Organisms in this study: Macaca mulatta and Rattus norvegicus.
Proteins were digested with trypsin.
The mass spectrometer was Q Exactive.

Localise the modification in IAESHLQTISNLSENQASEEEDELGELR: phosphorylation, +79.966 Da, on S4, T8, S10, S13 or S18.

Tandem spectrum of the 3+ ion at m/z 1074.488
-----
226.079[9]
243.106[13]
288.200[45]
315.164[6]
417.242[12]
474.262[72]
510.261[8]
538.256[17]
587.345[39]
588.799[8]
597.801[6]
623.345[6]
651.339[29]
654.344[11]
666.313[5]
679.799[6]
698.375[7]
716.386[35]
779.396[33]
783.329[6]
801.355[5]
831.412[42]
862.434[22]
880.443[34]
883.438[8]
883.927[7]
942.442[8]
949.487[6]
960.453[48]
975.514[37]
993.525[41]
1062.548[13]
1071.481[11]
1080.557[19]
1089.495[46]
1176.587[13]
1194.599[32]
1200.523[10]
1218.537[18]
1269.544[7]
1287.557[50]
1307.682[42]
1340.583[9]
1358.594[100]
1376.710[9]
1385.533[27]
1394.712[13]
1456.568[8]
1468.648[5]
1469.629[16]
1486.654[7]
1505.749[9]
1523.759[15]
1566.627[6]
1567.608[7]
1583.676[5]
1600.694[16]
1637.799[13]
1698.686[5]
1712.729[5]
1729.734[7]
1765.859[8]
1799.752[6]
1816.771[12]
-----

It is S18, and not S13, that fits y11 at 1385.533, b13 at 1394.712 and b14 at 1523.759. When tested against b11 at 1194.599, b12 at 1307.682 and y11 at 1385.533, the placement at S18 holds and the placement at S10 does not. The ion evidence from b8 at 880.443, b9 at 993.525 and b12 at 1307.682 matches a modified S18 and not a modification on T8. The site of modification is S18; the peptide is IAESHLQTISNLSENQAS(+79.97)EEEDELGELR.

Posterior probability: 99%
Fragment assignments:
- y2, 288.200
- y3, 417.242
- y4, 474.262
- y5, 587.345
- y6, 716.386
- y7, 831.412
- y8, 960.453
- y9, 1089.495
- y10, 1218.537
- y11, 1385.533
- y12, 1456.568
- b5, 538.256
- b6, 651.339
- b7, 779.396
- b8, 880.443
- b9, 993.525
- b10, 1080.557
- b11, 1194.599
- b11^2+, 597.801
- b12, 1307.682
- b12^2+, 654.344
- b13, 1394.712
- b14, 1523.759
- b15, 1637.799
- b16, 1765.859
- b16^2+, 883.438
- y6-H2O, 698.375
- y8-H2O, 942.442
- y9-H2O, 1071.481
- y10-H2O, 1200.523
- y11-H3PO4, 1287.557
- y12-H3PO4, 1358.594
- y12-H3PO4^2+, 679.799
- y13-H3PO4, 1486.654
- y13-H2O, 1566.627
- y13-NH3, 1567.608
- y14-H3PO4, 1600.694
- y15-H3PO4, 1729.734
- y16-H3PO4, 1816.771
- b8-H2O, 862.434
- b9-H2O, 975.514
- b10-H2O, 1062.548
- b11-H2O, 1176.587
- b11-H2O^2+, 588.799
- b13-H2O, 1376.710
- b14-H2O, 1505.749
- a5, 510.261
- a6, 623.345
- int(NQ), 243.106
- int(ISN), 315.164